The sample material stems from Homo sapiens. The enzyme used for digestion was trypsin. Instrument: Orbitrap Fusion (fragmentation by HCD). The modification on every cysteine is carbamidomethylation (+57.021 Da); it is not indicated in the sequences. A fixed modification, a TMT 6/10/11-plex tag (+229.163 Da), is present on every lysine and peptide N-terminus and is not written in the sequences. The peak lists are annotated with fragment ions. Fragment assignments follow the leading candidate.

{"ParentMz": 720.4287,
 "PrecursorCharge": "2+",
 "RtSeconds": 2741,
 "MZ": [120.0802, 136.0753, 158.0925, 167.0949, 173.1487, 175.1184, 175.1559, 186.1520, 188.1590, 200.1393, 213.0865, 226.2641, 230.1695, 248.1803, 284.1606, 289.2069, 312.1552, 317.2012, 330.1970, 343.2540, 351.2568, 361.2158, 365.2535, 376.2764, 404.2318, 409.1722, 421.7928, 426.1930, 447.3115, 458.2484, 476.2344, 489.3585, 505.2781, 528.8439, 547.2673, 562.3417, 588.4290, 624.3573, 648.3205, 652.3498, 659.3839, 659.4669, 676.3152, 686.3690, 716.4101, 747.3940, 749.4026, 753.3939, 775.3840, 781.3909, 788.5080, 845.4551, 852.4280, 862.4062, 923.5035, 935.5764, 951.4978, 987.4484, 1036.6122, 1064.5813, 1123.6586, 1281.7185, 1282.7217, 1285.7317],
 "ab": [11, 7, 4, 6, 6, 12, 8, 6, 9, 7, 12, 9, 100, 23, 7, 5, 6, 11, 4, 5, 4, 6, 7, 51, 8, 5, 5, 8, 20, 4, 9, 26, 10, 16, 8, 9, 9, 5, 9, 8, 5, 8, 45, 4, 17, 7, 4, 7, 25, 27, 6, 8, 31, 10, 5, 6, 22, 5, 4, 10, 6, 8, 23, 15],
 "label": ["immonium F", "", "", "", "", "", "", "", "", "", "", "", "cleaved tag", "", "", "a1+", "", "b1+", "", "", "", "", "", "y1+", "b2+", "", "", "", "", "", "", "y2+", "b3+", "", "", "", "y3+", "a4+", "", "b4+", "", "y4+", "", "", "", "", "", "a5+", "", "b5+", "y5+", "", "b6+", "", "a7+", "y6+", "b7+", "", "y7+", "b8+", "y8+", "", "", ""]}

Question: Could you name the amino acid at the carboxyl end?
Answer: The residue is lysine (K).

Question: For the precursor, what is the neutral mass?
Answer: 1438.843 Da, found by subtracting 1.00728 from the m/z and multiplying the difference by 2.

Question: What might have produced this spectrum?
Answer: SSTFEAVLK (almost certain)

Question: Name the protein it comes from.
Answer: Ras-related protein Rab-32 (RAB32, Q13637), residues 111 to 119.

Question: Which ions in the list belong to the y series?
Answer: y1, y2, y3, y4, y5, y6, y7 and y8.